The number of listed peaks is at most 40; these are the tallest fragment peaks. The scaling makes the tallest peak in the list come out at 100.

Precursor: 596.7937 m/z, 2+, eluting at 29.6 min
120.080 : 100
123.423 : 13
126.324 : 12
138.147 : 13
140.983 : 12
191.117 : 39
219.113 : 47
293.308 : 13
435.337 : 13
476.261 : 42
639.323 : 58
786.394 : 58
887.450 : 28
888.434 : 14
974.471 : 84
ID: FASTFYGPFR
Certainty: confident, 99%
Modified residues: none
Explained intensity: 83%
Bonds covered: 5 of 9
Protein match: Delta-aminolevulinic acid dehydratase (CPZ25_016795, A0A4P9CDF0)
Location: 192-201
Order taken from the database: F1-A2, G7-R10
Peak assignments: 120.080 F immonium, 974.471 y8, 786.394 y6, 639.323 y5, 219.113 b2, 476.261 y4, 191.117 a2, 887.450 y7

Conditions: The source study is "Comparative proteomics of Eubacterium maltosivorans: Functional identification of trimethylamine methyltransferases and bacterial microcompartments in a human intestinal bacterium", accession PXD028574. Sampled organism(s): Eubacterium maltosivorans. Sample details: material: cells; medium: basal medium with 2.5 g/L peptone and 2.5 g/L yeast extract; treatment: betaine; dose: 20 mM; time: late exponential phase. Protein digestion was performed with trypsin. Spectra were acquired by HCD fragmentation; the instrument was Orbitrap Exploris 480.